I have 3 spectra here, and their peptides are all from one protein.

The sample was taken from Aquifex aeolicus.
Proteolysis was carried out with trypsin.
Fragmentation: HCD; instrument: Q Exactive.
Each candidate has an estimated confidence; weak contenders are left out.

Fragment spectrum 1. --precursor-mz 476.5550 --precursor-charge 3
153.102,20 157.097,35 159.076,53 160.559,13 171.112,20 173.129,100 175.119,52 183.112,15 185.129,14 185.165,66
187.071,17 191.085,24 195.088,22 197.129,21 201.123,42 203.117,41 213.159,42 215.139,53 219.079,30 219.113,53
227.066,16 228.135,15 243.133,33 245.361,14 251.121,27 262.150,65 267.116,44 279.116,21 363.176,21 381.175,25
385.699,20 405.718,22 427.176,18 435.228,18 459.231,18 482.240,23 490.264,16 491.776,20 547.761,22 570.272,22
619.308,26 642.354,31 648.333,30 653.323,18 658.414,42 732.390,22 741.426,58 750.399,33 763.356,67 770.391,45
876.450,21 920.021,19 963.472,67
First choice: GEFMSIDTDEKR, almost certain
Identified fragments:
153.102,20[?] 157.097,35[?] 159.076,53[a2] 160.559,13[?] 171.112,20[?] 173.129,100[?] 175.119,52[y1] 183.112,15[?] 185.129,14[?] 185.165,66[?]
187.071,17[b2] 191.085,24[?] 195.088,22[?] 197.129,21[?] 201.123,42[?] 203.117,41[?] 213.159,42[?] 215.139,53[?] 219.079,30[?] 219.113,53[?]
227.066,16[?] 228.135,15[?] 243.133,33[?] 245.361,14[?] 251.121,27[?] 262.150,65[?] 267.116,44[?] 279.116,21[?] 363.176,21[?] 381.175,25[?]
385.699,20[?] 405.718,22[?] 427.176,18[?] 435.228,18[?] 459.231,18[?] 482.240,23[y8++] 490.264,16[?] 491.776,20[?] 547.761,22[y9++] 570.272,22[?]
619.308,26[?] 642.354,31[?] 648.333,30[y5] 653.323,18[?] 658.414,42[?] 732.390,22[?] 741.426,58[?] 750.399,33[?] 763.356,67[y6] 770.391,45[?]
876.450,21[y7] 920.021,19[?] 963.472,67[y8]

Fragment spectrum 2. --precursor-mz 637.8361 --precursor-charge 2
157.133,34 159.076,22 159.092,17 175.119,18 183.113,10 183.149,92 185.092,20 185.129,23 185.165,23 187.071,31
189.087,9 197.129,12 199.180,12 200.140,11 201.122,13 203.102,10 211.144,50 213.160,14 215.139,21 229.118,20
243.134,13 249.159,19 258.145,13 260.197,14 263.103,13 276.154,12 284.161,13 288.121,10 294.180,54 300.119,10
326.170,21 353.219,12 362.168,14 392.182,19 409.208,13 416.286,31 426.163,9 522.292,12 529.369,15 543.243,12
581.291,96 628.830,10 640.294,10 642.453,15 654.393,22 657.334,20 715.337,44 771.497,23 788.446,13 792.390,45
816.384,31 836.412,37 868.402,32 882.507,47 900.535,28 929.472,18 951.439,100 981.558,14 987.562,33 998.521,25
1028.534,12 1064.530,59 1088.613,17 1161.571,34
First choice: IPIDGQEIDFK, almost certain
Identified fragments:
157.133,34[?] 159.076,22[?] 159.092,17[?] 175.119,18[?] 183.113,10[?] 183.149,92[a2] 185.092,20[?] 185.129,23[?] 185.165,23[?] 187.071,31[?]
189.087,9[?] 197.129,12[?] 199.180,12[?] 200.140,11[?] 201.122,13[?] 203.102,10[?] 211.144,50[b2] 213.160,14[?] 215.139,21[?] 229.118,20[?]
243.134,13[?] 249.159,19[?] 258.145,13[?] 260.197,14[?] 263.103,13[?] 276.154,12[?] 284.161,13[?] 288.121,10[?] 294.180,54[y2] 300.119,10[?]
326.170,21[y5++] 353.219,12[?] 362.168,14[?] 392.182,19[y3-NH3] 409.208,13[y3] 416.286,31[?] 426.163,9[?] 522.292,12[y4] 529.369,15[?] 543.243,12[?]
581.291,96[y10++] 628.830,10[prec-H2O++] 640.294,10[PIDGQE internal] 642.453,15[?] 654.393,22[?] 657.334,20[?] 715.337,44[?] 771.497,23[?] 788.446,13[?] 792.390,45[?]
816.384,31[?] 836.412,37[y7] 868.402,32[?] 882.507,47[?] 900.535,28[?] 929.472,18[?] 951.439,100[y8] 981.558,14[?] 987.562,33[?] 998.521,25[?]
1028.534,12[?] 1064.530,59[y9] 1088.613,17[?] 1161.571,34[y10]

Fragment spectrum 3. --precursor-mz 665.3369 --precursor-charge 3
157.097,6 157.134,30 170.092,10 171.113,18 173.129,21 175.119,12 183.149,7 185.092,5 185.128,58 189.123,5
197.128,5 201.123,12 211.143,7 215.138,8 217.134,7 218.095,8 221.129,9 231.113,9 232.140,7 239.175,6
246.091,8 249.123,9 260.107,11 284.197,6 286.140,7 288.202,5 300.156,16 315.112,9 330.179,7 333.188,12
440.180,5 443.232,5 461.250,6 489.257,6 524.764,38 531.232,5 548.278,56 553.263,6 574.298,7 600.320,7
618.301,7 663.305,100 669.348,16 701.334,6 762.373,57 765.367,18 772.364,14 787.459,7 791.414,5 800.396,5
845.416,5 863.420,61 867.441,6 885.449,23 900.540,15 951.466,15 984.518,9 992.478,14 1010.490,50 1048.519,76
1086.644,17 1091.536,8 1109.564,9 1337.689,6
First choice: AIMQGVDGLVFTVDSQTGR, almost certain
Identified fragments:
157.097,6[GV internal] 157.134,30[a2] 170.092,10[?] 171.113,18[GL internal] 173.129,21[TV-CO internal] 175.119,12[y1] 183.149,7[?] 185.092,5[?] 185.128,58[b2] 189.123,5[?]
197.128,5[?] 201.123,12[TV internal] 211.143,7[?] 215.138,8[?] 217.134,7[?] 218.095,8[?] 221.129,9[FT-CO internal] 231.113,9[FT-H2O internal] 232.140,7[y2] 239.175,6[?]
246.091,8[?] 249.123,9[FT internal] 260.107,11[MQ internal] 284.197,6[?] 286.140,7[DGL internal] 288.202,5[?] 300.156,16[?] 315.112,9[?] 330.179,7[?] 333.188,12[y3]
440.180,5[?] 443.232,5[y4-H2O] 461.250,6[y4] 489.257,6[?] 524.764,38[?] 531.232,5[?] 548.278,56[y5] 553.263,6[?] 574.298,7[?] 600.320,7[b6]
618.301,7[?] 663.305,100[y6] 669.348,16[?] 701.334,6[?] 762.373,57[y7] 765.367,18[?] 772.364,14[b8] 787.459,7[?] 791.414,5[?] 800.396,5[?]
845.416,5[y8-H2O] 863.420,61[y8] 867.441,6[b9-H2O] 885.449,23[b9] 900.540,15[?] 951.466,15[?] 984.518,9[b10] 992.478,14[y9-H2O] 1010.490,50[y9] 1048.519,76[?]
1086.644,17[?] 1091.536,8[?] 1109.564,9[y10] 1337.689,6[?]

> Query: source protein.
Gliding motility protein MglA (mglA2, O67684).

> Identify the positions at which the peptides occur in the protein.
GEFMSIDTDEKR (34-45), IPIDGQEIDFK (56-66), AIMQGVDGLVFTVDSQTGR (82-100).

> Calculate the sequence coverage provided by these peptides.
30% of the sequence (42 out of 141 residues).